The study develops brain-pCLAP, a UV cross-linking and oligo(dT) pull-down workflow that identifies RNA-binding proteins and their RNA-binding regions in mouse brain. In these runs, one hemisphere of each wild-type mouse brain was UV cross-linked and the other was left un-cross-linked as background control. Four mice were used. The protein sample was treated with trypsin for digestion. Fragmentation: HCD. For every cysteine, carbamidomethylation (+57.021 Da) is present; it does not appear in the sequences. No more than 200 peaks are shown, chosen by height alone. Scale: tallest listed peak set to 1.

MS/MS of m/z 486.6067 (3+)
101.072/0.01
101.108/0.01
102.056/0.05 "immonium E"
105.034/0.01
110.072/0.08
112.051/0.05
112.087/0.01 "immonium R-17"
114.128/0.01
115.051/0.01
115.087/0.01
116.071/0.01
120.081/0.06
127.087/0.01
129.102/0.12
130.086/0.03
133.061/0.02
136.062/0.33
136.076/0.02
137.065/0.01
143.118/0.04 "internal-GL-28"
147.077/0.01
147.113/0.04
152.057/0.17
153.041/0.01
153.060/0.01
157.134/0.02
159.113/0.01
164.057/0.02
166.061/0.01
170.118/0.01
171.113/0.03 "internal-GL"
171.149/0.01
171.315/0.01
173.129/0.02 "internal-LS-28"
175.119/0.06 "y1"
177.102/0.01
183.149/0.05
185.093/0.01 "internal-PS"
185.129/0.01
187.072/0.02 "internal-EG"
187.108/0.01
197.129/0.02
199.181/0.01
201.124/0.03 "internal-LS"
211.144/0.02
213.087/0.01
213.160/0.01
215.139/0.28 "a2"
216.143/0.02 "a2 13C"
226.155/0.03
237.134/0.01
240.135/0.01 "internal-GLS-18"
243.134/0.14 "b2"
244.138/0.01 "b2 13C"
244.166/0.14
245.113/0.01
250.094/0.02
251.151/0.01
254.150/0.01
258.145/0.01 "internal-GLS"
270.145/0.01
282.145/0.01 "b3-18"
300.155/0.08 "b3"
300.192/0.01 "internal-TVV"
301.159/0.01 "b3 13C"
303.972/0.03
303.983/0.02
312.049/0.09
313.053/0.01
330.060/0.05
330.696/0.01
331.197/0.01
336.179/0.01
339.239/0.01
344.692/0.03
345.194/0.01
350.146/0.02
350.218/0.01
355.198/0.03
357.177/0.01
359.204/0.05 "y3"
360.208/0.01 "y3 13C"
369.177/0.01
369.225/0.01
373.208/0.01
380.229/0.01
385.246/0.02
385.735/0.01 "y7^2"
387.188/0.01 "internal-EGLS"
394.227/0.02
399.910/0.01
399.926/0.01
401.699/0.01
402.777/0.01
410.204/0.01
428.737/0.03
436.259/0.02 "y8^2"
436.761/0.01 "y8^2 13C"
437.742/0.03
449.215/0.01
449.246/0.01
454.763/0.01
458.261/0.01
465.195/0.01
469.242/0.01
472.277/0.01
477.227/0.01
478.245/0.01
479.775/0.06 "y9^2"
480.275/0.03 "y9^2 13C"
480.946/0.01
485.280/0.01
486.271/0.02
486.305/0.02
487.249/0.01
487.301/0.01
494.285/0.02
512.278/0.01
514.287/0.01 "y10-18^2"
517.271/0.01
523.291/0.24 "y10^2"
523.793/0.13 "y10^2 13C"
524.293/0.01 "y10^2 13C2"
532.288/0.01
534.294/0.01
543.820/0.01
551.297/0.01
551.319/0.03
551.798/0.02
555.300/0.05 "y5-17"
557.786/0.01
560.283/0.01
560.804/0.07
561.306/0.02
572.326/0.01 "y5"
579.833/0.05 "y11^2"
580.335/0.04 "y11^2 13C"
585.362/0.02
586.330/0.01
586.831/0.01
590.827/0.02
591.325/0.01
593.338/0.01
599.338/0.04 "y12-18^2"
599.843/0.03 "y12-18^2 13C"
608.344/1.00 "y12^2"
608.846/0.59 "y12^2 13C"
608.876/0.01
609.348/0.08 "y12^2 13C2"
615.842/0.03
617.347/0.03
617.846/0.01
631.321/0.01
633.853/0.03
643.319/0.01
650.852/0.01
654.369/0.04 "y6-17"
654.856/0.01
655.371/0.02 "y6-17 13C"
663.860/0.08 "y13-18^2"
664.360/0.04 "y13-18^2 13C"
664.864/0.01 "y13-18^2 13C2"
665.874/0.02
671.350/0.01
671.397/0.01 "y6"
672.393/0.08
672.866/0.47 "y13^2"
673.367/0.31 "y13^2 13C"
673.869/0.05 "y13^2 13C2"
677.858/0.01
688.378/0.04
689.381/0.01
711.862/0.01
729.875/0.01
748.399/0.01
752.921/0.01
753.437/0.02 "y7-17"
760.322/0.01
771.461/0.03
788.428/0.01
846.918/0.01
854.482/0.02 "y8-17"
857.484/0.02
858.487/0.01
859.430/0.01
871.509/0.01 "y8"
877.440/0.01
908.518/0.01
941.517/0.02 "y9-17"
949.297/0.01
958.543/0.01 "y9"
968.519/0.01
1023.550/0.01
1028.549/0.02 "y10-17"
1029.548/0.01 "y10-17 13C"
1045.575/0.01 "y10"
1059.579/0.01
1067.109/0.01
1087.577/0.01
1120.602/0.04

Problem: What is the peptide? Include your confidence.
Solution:
* IEGLSSTVVGRPSR, 99%
Likely interfering peptide: KPLPDHVSIVEPK, 3+, precursor 486.95. Ions: y1 147.113, b2 226.155, y2 244.166, b3 339.239, y3 373.208, y4 472.277, b5 551.319, y5 585.362, y6 672.393, b6 688.378, y7 771.461, y8 908.518, y9 1023.550, y10 1120.602